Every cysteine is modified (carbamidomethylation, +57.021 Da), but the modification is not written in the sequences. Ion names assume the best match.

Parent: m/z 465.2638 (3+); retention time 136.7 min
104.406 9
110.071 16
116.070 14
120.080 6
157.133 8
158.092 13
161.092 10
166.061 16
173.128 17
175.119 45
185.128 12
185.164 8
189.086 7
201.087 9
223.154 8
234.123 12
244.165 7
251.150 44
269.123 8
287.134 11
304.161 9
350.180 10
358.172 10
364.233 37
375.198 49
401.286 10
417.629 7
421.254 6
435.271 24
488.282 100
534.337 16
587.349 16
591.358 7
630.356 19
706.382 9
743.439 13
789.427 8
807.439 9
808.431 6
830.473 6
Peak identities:
175.119	y1
304.161	y2
375.198	y3
488.282	y4
587.349	y5
251.150	b2
364.233	b3
435.271	b4
534.337	b5
591.358	b6
706.382	b7
807.439	b8
158.092	y1-NH3
287.134	y2-NH3
358.172	y3-NH3
789.427	b8-H2O
223.154	a2
157.133	internal LA-CO
185.128	internal LA
201.087	internal AE
421.254	internal HLAV
110.071	imm H
Likeliest peptide: IHLAVGDTVLAER [confident, 99%]
PTMs: none
Molecular formula: C61H104N18O19
Calculated mass: 1392.7725 Da
Explained intensity: 72%
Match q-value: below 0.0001
Organism: Bordetella bronchiseptica
Neutral mass: 1392.770 Da
Residues whose order the peaks leave open: I1-H2
Looks chimeric with: TSINDLLR (2+, m/z 466.26): b2 189.086, y3 401.286, y5 630.356, y6 743.439, y7 830.473

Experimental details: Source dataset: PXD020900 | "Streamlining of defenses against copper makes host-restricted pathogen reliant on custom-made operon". In terms of species, the sample is from Bordetella bronchiseptica. Recorded for this sample: material: cells; medium: Stainer-Scholte medium. The sample was digested using trypsin. Data were collected on Q Exactive.